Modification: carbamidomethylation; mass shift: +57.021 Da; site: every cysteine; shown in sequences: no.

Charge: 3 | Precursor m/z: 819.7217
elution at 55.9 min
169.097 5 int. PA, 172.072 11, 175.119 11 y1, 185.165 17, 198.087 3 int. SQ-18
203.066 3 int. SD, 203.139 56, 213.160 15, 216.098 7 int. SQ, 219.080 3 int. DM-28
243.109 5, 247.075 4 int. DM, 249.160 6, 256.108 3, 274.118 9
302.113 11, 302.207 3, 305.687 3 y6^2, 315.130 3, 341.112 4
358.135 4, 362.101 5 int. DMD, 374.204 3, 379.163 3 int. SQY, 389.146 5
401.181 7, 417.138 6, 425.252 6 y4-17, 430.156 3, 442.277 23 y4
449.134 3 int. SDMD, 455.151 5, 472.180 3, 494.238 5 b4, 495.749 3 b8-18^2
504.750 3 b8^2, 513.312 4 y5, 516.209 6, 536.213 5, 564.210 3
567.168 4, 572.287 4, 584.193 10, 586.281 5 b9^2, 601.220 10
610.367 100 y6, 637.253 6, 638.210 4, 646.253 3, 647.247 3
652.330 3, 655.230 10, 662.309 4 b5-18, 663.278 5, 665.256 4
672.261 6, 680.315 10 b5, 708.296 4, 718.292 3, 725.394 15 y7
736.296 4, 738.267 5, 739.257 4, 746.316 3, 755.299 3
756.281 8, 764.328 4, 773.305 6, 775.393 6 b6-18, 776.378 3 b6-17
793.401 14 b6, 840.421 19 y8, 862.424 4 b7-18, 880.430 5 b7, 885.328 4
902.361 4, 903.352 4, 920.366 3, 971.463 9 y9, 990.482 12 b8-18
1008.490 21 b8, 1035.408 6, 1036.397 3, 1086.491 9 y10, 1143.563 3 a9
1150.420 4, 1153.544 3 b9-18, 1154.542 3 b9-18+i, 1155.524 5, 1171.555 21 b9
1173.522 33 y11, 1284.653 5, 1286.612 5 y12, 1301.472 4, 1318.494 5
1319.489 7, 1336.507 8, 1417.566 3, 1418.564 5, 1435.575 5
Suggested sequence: ELNHWLSQYISDMDDPAPAVR
Reliability: 99%
Error: +0.1 ppm; Backbone bonds with an ion: 15 of 20; Species: Myxococcus xanthus; Precursor neutral mass: 2456.143 Da

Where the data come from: organism=Myxococcus xanthus DK 1622. The sample: strain: DK1622 derivative. Peptides were generated by digestion with trypsin. Acquisition was done on Q Exactive.